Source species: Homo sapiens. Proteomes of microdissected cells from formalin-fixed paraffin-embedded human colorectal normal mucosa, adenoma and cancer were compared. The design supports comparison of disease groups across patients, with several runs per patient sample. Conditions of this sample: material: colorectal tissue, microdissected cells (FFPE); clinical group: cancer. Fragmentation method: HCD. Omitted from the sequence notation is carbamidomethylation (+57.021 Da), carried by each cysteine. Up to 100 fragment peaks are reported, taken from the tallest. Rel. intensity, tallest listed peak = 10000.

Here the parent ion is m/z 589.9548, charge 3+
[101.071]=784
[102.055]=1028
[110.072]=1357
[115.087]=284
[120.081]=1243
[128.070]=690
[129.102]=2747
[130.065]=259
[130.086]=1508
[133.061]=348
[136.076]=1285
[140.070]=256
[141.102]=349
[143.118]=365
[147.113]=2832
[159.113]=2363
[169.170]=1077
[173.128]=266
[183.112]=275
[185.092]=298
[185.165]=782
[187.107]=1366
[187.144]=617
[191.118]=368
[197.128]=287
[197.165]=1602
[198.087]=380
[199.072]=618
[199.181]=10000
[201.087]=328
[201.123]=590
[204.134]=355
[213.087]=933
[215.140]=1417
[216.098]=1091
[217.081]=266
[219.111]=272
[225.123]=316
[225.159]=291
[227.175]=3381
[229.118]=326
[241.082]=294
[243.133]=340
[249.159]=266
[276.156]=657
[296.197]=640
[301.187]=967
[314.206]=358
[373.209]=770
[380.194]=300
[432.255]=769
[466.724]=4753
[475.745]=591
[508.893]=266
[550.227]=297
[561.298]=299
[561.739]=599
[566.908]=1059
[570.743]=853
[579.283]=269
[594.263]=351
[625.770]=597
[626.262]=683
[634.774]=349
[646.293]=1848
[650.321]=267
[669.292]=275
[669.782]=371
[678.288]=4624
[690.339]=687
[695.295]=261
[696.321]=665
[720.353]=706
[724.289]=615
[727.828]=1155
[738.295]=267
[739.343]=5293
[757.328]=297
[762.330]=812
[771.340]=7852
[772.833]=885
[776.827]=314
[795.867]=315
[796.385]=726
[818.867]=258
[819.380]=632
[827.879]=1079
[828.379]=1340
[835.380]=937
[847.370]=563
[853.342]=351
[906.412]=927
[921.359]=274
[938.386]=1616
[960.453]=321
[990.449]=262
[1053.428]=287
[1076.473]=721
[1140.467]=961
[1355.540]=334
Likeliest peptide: LLSVSQSM[+15.9949]SEEEREK
Estimated probability: 99%
PTMs: oxidation on M8
Precursor mass error: +3.9 ppm
Intensity explained: 63%
Bond coverage: 13 of 14
Source protein: Selenide, water dikinase 2 (SEPHS2, Q99611)
Taxon: Homo sapiens
Observed mass: 1766.843 Da
Order not fixed by the main ion series: S7-M8
Peak assignments: 101.071 -> imm(Q); 102.055 -> imm(E); 129.102 -> y1-H2O; 130.086 -> y1-NH3; 147.113 -> y1; 159.113 -> int. SV-CO; 173.128 -> int. LS-CO; 183.112 -> int. LS-H2O; 187.107 -> int. SV; 198.087 -> int. SQ-H2O; 199.072 -> int. SE-H2O; 199.181 -> a2; 201.123 -> int. LS; 216.098 -> int. SQ; 217.081 -> int. SE; 227.175 -> b2; 276.156 -> y2; 296.197 -> b3-H2O; 314.206 -> b3; 432.255 -> y3; 561.298 -> y4; 561.739 -> y9-H2O(2+); 570.743 -> y9(2+); 625.770 -> y10-H2O(2+); 626.262 -> y10-NH3(2+); 634.774 -> y10(2+); 646.293 -> y11-CH4SO(2+); 669.292 -> y11-H2O(2+); 669.782 -> y11-NH3(2+); 678.288 -> y11(2+); 690.339 -> y5; 727.828 -> y12(2+); 739.343 -> y13-CH4SO(2+); 762.330 -> y13-H2O(2+); 771.340 -> y13(2+); 818.867 -> y14-H2O(2+); 819.380 -> y6; 827.879 -> y14(2+); 828.379 -> y14(2+) iso1; 906.412 -> y7; 1140.467 -> y9